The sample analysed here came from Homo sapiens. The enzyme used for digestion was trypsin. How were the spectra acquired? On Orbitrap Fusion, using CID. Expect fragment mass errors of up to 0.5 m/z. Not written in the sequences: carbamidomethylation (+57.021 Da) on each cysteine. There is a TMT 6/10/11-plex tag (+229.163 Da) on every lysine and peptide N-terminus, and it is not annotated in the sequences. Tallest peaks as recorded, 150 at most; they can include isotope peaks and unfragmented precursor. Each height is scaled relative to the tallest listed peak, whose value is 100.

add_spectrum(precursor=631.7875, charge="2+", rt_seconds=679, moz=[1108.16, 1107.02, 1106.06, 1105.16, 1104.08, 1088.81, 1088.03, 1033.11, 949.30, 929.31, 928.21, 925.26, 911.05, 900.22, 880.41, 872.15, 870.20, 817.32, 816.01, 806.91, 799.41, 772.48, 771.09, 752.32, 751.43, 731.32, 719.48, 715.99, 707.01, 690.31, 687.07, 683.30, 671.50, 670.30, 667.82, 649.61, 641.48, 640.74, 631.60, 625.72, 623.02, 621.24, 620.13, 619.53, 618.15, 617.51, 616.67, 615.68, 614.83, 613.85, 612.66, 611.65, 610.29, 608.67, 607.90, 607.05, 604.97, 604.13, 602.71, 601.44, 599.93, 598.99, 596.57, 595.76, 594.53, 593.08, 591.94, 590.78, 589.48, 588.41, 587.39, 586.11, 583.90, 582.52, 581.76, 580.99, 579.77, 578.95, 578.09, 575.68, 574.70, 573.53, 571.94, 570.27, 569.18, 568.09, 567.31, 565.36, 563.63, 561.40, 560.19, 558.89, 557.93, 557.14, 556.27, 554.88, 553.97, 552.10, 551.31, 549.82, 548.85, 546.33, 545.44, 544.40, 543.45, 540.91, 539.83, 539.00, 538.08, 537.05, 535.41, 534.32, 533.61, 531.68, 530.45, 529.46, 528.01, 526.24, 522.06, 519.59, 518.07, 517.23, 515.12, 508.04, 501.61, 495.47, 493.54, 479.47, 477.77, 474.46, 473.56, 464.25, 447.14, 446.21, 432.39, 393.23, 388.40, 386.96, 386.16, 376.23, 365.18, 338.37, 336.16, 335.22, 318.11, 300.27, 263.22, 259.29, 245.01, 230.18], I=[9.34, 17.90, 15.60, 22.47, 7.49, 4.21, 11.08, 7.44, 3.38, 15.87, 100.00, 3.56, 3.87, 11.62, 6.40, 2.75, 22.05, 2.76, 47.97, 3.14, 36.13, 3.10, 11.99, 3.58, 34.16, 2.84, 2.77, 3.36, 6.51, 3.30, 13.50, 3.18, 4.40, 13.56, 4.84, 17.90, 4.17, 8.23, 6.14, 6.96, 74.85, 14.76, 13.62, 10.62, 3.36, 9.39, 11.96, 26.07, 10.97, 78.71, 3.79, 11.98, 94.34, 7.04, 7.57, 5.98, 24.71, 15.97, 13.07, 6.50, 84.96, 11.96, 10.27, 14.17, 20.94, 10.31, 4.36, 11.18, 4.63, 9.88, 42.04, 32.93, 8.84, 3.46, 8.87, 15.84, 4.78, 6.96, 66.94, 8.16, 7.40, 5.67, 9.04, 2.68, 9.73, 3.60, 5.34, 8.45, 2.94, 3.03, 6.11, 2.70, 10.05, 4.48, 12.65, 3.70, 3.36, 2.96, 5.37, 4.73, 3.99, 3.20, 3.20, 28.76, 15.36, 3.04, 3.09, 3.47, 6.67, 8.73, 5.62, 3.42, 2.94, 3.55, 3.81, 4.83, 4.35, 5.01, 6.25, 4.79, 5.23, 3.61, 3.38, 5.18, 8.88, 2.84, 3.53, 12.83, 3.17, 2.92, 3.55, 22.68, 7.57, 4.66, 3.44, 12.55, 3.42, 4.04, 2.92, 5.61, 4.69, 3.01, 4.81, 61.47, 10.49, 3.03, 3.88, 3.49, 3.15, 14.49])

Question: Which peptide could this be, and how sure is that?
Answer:
#1 YYNEECR (confidence 0.99)

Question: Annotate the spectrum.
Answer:
318.11,y2-NH3
335.22,y2
365.18,a1
393.23,b1
464.25,y3
556.27,b2
557.14,b2 iso1
593.08,y4
623.02,precursor-H2O++
670.30,b3
799.41,b4
870.20,y6
928.21,b5
929.31,b5 iso1

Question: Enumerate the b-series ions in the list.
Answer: b1, b2, b3, b4 and b5.